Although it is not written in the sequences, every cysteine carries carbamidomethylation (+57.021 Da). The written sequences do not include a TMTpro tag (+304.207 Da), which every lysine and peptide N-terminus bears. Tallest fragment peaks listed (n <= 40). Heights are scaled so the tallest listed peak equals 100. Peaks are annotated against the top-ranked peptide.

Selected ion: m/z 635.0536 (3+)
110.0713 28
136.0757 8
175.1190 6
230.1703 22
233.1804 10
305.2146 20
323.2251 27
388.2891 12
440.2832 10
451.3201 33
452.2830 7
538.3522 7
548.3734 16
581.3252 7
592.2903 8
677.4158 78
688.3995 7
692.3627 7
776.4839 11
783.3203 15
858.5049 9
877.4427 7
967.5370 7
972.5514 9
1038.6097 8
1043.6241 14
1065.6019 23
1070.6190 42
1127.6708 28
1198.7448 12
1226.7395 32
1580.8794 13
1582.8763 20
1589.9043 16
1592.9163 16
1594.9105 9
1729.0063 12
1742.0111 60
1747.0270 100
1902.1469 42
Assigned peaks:
451.32	y1 +K
677.42	y3 +PE
776.48	y4 +V
452.28	b1 +F
581.33	b2 +E
1127.67	b4 +NK
1226.74	b5 +V
1198.74	a5
305.21	cleaved tag
Shortlist:
  FENKVPEK [99%]
Mass error: -0.3 ppm
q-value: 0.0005
Precursor neutral mass: 1902.139 Da

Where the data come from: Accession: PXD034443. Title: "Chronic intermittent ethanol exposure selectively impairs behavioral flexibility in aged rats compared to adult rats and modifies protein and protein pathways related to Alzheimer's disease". The sample was prepared from Rattus norvegicus. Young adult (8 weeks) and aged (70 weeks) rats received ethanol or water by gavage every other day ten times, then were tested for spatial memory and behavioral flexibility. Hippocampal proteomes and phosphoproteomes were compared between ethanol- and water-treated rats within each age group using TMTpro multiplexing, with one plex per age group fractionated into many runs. Peptides were produced with trypsin as the protease. Run on Q Exactive HF.